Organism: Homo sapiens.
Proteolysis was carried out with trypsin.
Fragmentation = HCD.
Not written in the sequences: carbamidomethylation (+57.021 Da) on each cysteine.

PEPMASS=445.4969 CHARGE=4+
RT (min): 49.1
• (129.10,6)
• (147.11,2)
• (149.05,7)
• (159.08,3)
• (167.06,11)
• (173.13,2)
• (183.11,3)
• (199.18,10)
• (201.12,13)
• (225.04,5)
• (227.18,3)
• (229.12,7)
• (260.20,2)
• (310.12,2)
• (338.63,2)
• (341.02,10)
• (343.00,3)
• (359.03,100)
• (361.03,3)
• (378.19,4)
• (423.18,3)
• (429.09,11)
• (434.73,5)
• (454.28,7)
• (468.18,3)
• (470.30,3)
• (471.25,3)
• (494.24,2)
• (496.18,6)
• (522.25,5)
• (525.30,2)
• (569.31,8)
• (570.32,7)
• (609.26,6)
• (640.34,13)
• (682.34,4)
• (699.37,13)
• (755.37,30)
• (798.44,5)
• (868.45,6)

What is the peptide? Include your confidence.
* DLKLDNVLLDADGHIK (0.99)

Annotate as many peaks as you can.
| m/z | ion |
|---|---|
| 755.37 | y7 |
| 640.34 | y6 |
| 699.37 | b6 |
| 201.12 | a2 |
| 569.31 | y5 |
| 229.12 | b2 |
| 454.28 | y4 |
| 570.32 | b10++ |
| 868.45 | y8 |
| 129.10 | y1-H2O |
| 798.44 | b7 |
| 434.73 | y8++ |
| 378.19 | y7++ |
| 682.34 | b6-NH3 |
| 470.30 | b4 |
| 260.20 | y2 |
| 310.12 | internal DGH |
| 147.11 | y1 |

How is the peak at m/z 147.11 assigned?
What appears at m/z 147.11 is y1, namely the last residue (K), charge 1+.